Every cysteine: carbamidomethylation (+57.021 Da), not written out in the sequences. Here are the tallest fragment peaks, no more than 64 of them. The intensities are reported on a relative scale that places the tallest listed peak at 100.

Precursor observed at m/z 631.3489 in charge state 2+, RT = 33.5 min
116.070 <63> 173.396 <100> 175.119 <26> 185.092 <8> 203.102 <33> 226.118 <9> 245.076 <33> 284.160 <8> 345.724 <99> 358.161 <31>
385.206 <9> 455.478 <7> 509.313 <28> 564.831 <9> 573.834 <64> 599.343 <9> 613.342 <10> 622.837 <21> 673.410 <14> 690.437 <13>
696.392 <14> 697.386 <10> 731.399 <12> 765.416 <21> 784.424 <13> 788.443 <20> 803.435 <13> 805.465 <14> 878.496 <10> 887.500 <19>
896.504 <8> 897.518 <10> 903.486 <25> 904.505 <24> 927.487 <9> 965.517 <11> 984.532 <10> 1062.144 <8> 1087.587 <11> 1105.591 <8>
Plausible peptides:
#1 DEIVDFVIRR (confidence 99%)
Modifications: none
From protein: Ribonuclease D (rnd, A0A0D8FRB8)
Observed mass: 1260.683 Da
Stretches of unproven order: F6-R9
Annotation: 175.12 [y1], 245.08 [b2], 345.72 [y5^2], 358.16 [b3], 509.31 [y8^2], 564.83 [y9-H2O^2], 573.83 [y9^2], 622.84 [prec-NH3^2], 673.41 [y5-NH3], 690.44 [y5], 788.44 [y6-NH3], 805.47 [y6], 887.50 [y7-NH3]

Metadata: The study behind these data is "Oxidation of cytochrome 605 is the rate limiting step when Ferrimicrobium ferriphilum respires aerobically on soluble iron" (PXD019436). This one is from Ferrimicrobium acidiphilum DSM 19497. Sample conditions: run type: fraction series; strain: DSM 19497; material: cells; fraction: basic reverse phase fraction 09. Digestion of the proteins employed trypsin. Recorded with HCD fragmentation (instrument: Orbitrap Fusion).